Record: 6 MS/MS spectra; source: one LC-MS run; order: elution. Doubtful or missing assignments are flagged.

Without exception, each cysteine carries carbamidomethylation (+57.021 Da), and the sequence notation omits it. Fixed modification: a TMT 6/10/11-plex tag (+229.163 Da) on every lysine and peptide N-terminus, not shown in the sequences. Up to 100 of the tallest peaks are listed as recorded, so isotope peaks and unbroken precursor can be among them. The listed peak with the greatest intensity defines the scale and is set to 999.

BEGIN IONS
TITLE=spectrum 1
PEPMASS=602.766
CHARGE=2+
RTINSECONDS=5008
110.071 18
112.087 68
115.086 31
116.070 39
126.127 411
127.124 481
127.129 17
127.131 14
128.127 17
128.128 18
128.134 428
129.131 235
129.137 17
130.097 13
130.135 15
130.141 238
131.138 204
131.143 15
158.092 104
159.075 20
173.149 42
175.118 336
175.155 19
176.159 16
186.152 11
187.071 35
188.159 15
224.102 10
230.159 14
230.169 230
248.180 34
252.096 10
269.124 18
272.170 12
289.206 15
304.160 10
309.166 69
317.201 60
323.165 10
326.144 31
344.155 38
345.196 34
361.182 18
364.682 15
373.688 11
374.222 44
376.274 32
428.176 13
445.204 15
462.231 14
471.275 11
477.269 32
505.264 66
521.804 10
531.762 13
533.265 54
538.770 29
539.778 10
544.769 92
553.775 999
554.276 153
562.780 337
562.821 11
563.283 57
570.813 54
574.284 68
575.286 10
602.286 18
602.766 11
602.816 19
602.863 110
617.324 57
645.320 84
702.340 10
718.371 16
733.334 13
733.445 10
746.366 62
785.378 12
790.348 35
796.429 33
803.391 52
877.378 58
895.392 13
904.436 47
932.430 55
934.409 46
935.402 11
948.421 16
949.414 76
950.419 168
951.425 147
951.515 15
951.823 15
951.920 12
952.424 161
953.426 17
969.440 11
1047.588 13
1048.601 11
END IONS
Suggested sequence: SGMS[+79.9663]ATGER, probability 99%
Ion assignments:
- 112.087: immonium R-NH3
- 126.127: reporter
- 127.124: reporter
- 127.129: reporter
- 127.131: reporter
- 128.127: reporter
- 128.128: reporter
- 128.134: reporter
- 129.131: reporter
- 129.137: reporter
- 130.135: reporter
- 130.141: reporter
- 131.138: reporter
- 131.143: reporter
- 158.092: y1-NH3
- 159.075: TG internal
- 175.118: y1
- 187.071: GE internal
- 230.169: cleaved tag
- 289.206: a1
- 304.160: y2
- 317.201: b1
- 344.155: y3-NH3
- 361.182: y3
- 374.222: b2
- 445.204: y4-NH3
- 462.231: y4
- 477.269: a3
- 505.264: b3
- 533.265: y5
- 553.775: precursor-H3PO4 2+
- 554.276: precursor-H3PO4 2+ isotope
- 574.284: b4-H3PO4
- 575.286: b4-H3PO4 isotope
- 602.766: precursor 2+
- 645.320: b5-H3PO4
- 733.334: y7-H3PO4
- 746.366: b6-H3PO4
- 790.348: y8-H3PO4
- 803.391: b7-H3PO4
- 932.430: b8-H3PO4

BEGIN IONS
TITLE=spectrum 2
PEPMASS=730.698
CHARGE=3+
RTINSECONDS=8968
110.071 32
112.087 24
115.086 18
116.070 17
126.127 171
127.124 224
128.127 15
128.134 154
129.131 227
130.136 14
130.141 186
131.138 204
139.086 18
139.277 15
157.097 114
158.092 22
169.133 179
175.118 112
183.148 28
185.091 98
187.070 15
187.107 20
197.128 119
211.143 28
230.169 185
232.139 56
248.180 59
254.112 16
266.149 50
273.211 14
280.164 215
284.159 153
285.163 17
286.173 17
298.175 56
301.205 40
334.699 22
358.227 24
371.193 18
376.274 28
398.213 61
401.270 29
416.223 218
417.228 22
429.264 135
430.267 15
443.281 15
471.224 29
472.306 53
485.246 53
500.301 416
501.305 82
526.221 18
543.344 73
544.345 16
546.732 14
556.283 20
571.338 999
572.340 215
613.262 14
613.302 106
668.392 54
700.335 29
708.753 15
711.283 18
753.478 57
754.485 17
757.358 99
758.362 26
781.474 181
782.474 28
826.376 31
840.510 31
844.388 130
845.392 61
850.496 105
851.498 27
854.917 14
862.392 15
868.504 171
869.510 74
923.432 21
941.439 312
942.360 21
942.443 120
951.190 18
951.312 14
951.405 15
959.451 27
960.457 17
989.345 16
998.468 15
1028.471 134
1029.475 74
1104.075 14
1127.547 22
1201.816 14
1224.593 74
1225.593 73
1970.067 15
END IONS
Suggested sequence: AGAAAPLSPVSPSGSGAS[+79.9663]PSGR, probability 98%
Ion assignments:
- 112.087: immonium R-NH3
- 126.127: reporter
- 127.124: reporter
- 128.127: reporter
- 128.134: reporter
- 129.131: reporter
- 130.136: reporter
- 130.141: reporter
- 131.138: reporter
- 157.097: SP-CO internal
- 158.092: y1-NH3
- 169.133: PV-CO internal
- 175.118: y1
- 183.148: PL-CO internal
- 185.091: SP internal
- 187.107: VS internal
- 197.128: PV internal
- 211.143: PL internal
- 230.169: cleaved tag
- 232.139: y2
- 266.149: SPV-H2O internal
- 273.211: a1
- 280.164: PLS-H2O internal
- 284.159: SPV internal
- 285.163: SPV internal isotope
- 298.175: PLS internal
- 301.205: b1
- 358.227: b2
- 371.193: SPVS internal
- 398.213: y4-H2O
- 401.270: a3
- 416.223: y4
- 417.228: y4 isotope
- 429.264: b3
- 430.267: b3 isotope
- 471.224: y11-H3PO4 2+
- 472.306: a4
- 485.246: y5-H3PO4
- 500.301: b4
- 501.305: b4 isotope
- 543.344: a5
- 544.345: a5 isotope
- 556.283: y6-H3PO4
- 571.338: b5
- 572.340: b5 isotope
- 613.262: y13 2+
- 613.302: y7-H3PO4
- 668.392: b6
- 700.335: y8-H3PO4
- 711.283: y7
- 753.478: a7
- 754.485: a7 isotope
- 757.358: y9-H3PO4
- 758.362: y9-H3PO4 isotope
- 781.474: b7
- 782.474: b7 isotope
- 840.510: a8
- 844.388: y10-H3PO4
- 845.392: y10-H3PO4 isotope
- 850.496: b8-H2O
- 851.498: b8-H2O isotope
- 868.504: b8
- 869.510: b8 isotope
- 941.439: y11-H3PO4
- 942.360: y10
- 942.443: y11-H3PO4 isotope
- 1028.471: y12-H3PO4
- 1029.475: y12-H3PO4 isotope
- 1127.547: y13-H3PO4
- 1224.593: y14-H3PO4
- 1225.593: y14-H3PO4 isotope

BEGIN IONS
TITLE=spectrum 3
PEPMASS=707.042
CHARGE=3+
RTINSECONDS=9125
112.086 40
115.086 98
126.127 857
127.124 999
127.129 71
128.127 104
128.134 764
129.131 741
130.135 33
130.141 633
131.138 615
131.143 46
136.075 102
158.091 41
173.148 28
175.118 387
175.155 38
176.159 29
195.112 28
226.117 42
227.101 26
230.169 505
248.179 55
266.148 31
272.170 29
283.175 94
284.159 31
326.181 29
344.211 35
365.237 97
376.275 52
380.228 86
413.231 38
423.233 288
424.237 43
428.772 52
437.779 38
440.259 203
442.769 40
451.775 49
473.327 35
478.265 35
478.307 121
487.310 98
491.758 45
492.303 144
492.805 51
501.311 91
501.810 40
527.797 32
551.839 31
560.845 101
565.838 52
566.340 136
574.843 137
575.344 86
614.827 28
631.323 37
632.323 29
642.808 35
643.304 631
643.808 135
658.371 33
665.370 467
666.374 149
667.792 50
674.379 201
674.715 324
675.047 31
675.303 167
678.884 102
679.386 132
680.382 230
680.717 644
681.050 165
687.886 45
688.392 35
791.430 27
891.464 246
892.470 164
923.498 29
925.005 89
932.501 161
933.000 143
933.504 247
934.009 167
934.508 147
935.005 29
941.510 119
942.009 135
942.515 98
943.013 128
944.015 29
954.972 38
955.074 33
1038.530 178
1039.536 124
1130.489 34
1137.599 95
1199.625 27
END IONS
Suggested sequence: GGS[+79.9663]NKVFPEPQPPAR, probability 99%
Ion assignments:
- 112.086: immonium R-NH3
- 126.127: reporter
- 127.124: reporter
- 127.129: reporter
- 128.127: reporter
- 128.134: reporter
- 129.131: reporter
- 130.135: reporter
- 130.141: reporter
- 131.138: reporter
- 131.143: reporter
- 158.091: y1-NH3
- 175.118: y1
- 230.169: cleaved tag
- 266.148: PPA internal
- 326.181: y3-NH3
- 344.211: b2
- 413.231: b3-H3PO4
- 423.233: y4-NH3
- 424.237: y4-NH3 isotope
- 440.259: y4
- 442.769: b5-H3PO4 2+
- 491.758: b5 2+
- 492.303: b6-H3PO4 2+
- 492.805: b6-H3PO4 2+ isotope
- 565.838: b7-H3PO4 2+
- 614.827: b7 2+
- 665.370: y6
- 666.374: y6 isotope
- 674.379: precursor-H3PO4 3+
- 674.715: precursor-H3PO4 3+ isotope
- 675.047: precursor-H3PO4 3+ 2nd isotope
- 678.884: b9-H3PO4 2+
- 679.386: b9-H3PO4 2+ isotope
- 891.464: y8
- 892.470: y8 isotope
- 1038.530: y9
- 1039.536: y9 isotope
- 1137.599: y10

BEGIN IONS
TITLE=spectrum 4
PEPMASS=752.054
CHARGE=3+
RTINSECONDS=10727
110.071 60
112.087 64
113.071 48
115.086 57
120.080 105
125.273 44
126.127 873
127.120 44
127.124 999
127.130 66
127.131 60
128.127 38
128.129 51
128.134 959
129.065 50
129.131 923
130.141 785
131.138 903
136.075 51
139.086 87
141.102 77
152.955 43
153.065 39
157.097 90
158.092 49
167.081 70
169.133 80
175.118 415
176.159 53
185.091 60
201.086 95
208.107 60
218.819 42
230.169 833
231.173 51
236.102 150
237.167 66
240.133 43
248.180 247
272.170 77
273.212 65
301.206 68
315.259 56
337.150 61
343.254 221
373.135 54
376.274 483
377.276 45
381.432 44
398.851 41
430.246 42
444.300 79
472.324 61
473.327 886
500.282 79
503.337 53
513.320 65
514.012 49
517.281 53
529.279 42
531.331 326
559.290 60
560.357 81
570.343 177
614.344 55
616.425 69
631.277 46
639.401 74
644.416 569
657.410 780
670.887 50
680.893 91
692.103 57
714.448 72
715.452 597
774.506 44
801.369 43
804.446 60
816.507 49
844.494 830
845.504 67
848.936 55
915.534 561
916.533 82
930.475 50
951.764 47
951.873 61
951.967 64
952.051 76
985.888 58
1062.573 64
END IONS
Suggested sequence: LTSIAEAPSS[+79.9663]PSM[+15.9949]PSPK, probability 70%; LTSIAEAPSSPS[+79.9663]M[+15.9949]PSPK, probability 20%; LTSIAEAPS[+79.9663]SPSM[+15.9949]PSPK, probability 5%
Positional isomers that this scan does not fully resolve.
Ion assignments (first sequence):
- 126.127: reporter
- 127.120: reporter
- 127.124: reporter
- 127.130: reporter
- 127.131: reporter
- 128.127: reporter
- 128.129: reporter
- 128.134: reporter
- 129.131: reporter
- 130.141: reporter
- 131.138: reporter
- 157.097: PS-CO internal
- 167.081: PS-H2O internal
- 185.091: PS internal
- 201.086: AE internal
- 230.169: cleaved tag
- 231.173: cleaved tag isotope
- 237.167: y2 2+
- 272.170: y3-NH3 2+
- 315.259: a1
- 343.254: b1
- 376.274: y1
- 377.276: y1 isotope
- 444.300: b2
- 473.327: y2
- 503.337: a3
- 513.320: b3-H2O
- 529.279: y8-H3PO4 2+
- 531.331: b3
- 560.357: y3
- 616.425: a4
- 639.401: y4-H2O
- 644.416: b4
- 657.410: y4
- 715.452: b5
- 804.446: y5
- 844.494: b6
- 845.504: b6 isotope
- 915.534: b7
- 916.533: b7 isotope

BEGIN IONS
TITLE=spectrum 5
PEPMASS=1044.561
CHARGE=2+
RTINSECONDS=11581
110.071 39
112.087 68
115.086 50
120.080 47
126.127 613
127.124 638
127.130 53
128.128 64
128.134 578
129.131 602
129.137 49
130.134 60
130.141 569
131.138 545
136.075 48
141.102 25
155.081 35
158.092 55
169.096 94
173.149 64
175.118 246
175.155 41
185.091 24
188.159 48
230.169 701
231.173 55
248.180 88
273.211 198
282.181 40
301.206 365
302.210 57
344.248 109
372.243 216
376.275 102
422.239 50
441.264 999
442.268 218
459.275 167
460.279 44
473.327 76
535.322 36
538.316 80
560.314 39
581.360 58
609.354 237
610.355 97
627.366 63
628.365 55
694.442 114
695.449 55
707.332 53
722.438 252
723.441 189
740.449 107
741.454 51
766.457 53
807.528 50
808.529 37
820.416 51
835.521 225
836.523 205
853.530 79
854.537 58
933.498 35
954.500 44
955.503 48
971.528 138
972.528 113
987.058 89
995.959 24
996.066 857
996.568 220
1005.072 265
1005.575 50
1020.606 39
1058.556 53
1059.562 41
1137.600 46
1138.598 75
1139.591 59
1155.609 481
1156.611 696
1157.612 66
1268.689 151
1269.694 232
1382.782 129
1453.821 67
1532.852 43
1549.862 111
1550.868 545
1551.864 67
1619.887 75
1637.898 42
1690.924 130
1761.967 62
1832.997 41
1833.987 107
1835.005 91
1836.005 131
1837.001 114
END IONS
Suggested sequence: AAS[+79.9663]PALLPSPGLGSVQASR, probability 99%
Ion assignments:
- 112.087: immonium R-NH3
- 126.127: reporter
- 127.124: reporter
- 127.130: reporter
- 128.128: reporter
- 128.134: reporter
- 129.131: reporter
- 129.137: reporter
- 130.134: reporter
- 130.141: reporter
- 131.138: reporter
- 141.102: PA-CO internal
- 155.081: PG internal
- 158.092: y1-NH3
- 169.096: PA internal
- 175.118: y1
- 185.091: PS internal
- 230.169: cleaved tag
- 231.173: cleaved tag isotope
- 273.211: a1
- 282.181: PAL internal
- 301.206: b1
- 302.210: b1 isotope
- 344.248: a2
- 372.243: b2
- 441.264: b3-H3PO4
- 442.268: b3-H3PO4 isotope
- 538.316: b4-H3PO4
- 560.314: y5
- 609.354: b5-H3PO4
- 610.355: b5-H3PO4 isotope
- 707.332: b5
- 722.438: b6-H3PO4
- 723.441: b6-H3PO4 isotope
- 820.416: b6
- 835.521: b7-H3PO4
- 836.523: b7-H3PO4 isotope
- 933.498: b7
- 954.500: y10-NH3
- 955.503: y10-NH3 isotope
- 971.528: y10
- 972.528: y10 isotope
- 1058.556: y11
- 1059.562: y11 isotope
- 1137.600: y12-H2O
- 1155.609: y12
- 1268.689: y13
- 1269.694: y13 isotope
- 1532.852: y16-NH3
- 1549.862: y16

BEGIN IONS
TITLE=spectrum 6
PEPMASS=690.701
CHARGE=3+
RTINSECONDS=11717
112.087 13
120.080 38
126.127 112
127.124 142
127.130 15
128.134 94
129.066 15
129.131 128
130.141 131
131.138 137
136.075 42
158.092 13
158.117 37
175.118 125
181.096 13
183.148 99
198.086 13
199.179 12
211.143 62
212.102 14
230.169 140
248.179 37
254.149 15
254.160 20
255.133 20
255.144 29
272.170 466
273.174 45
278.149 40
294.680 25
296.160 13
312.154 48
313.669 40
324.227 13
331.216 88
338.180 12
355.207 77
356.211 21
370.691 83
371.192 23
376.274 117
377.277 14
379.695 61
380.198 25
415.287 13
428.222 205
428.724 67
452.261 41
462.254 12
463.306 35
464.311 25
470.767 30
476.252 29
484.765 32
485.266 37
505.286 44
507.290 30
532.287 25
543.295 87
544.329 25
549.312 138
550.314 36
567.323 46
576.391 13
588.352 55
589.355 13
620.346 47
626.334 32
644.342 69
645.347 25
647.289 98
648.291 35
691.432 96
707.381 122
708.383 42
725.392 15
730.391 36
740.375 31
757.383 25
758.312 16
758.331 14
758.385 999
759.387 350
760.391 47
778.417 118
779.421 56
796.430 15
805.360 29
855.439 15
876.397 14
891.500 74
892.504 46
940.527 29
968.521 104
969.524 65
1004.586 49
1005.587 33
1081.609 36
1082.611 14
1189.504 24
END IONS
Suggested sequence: TPDTNPLLLASAPPT[+79.9663]PR, probability 99%
Ion assignments:
- 112.087: immonium R-NH3
- 126.127: reporter
- 127.124: reporter
- 127.130: reporter
- 128.134: reporter
- 129.131: reporter
- 130.141: reporter
- 131.138: reporter
- 158.092: y1-NH3
- 175.118: y1
- 183.148: PL-CO internal
- 211.143: PL internal
- 212.102: NP internal
- 230.169: cleaved tag
- 254.160: y2-H2O
- 255.144: y2-NH3
- 272.170: y2
- 273.174: y2 isotope
- 324.227: PLL internal
- 331.216: b1
- 355.207: y3-H3PO4
- 356.211: y3-H3PO4 isotope
- 452.261: y4-H3PO4
- 543.295: b3
- 549.312: y5-H3PO4
- 550.314: y5-H3PO4 isotope
- 620.346: y6-H3PO4
- 626.334: b4-H2O
- 644.342: b4
- 645.347: b4 isotope
- 647.289: y5
- 648.291: y5 isotope
- 707.381: y7-H3PO4
- 708.383: y7-H3PO4 isotope
- 730.391: a5
- 740.375: b5-H2O
- 758.385: b5
- 759.387: b5 isotope
- 760.391: b5 2nd isotope
- 778.417: y8-H3PO4
- 779.421: y8-H3PO4 isotope
- 805.360: y7
- 855.439: b6
- 876.397: y8
- 891.500: y9-H3PO4
- 892.504: y9-H3PO4 isotope
- 940.527: a7
- 968.521: b7
- 969.524: b7 isotope
- 1004.586: y10-H3PO4
- 1005.587: y10-H3PO4 isotope
- 1081.609: b8
- 1082.611: b8 isotope

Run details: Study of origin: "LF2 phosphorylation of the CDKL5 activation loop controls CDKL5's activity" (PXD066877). Taxonomy: Chlamydomonas reinhardtii. Conditions of this sample: method: TMT 6-plex, Q Exactive Plus. The protease used was trypsin. Note that fragmentation was by HCD.